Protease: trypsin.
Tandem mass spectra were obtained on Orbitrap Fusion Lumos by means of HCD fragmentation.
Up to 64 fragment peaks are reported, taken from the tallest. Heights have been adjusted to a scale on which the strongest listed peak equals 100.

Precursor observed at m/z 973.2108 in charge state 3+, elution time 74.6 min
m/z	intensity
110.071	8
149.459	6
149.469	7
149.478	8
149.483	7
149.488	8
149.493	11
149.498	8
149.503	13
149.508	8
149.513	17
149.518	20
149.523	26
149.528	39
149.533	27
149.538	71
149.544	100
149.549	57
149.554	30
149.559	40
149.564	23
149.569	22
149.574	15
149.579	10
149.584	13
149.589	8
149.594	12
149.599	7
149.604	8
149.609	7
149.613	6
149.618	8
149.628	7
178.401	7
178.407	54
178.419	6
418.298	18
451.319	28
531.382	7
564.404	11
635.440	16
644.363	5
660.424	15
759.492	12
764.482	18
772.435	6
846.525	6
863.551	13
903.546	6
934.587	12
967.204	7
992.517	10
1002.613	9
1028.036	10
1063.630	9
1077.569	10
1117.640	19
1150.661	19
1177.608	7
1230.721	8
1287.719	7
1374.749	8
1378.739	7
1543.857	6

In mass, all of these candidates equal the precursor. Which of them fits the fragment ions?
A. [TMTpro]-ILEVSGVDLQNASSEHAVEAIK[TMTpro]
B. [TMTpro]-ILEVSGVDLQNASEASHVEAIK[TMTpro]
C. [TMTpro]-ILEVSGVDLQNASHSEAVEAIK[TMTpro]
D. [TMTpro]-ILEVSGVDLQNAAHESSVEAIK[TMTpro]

Answer: C

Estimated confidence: 99%
Matched peaks: 110.071 imm(H), 418.298 b1, 451.319 y1, 531.382 b2, 564.404 y2, 635.440 y3, 644.363 y9++, 660.424 b3, 759.492 b4, 764.482 y4, 846.525 b5, 863.551 y5, 903.546 b6, 934.587 y6, 967.204 parent-H2O+++, 992.517 b16++, 1002.613 b7, 1028.036 b17++, 1063.630 y7, 1077.569 b18++, 1117.640 b8, 1150.661 y8, 1177.608 b20++, 1230.721 b9, 1287.719 y9, 1374.749 y10, 1543.857 b12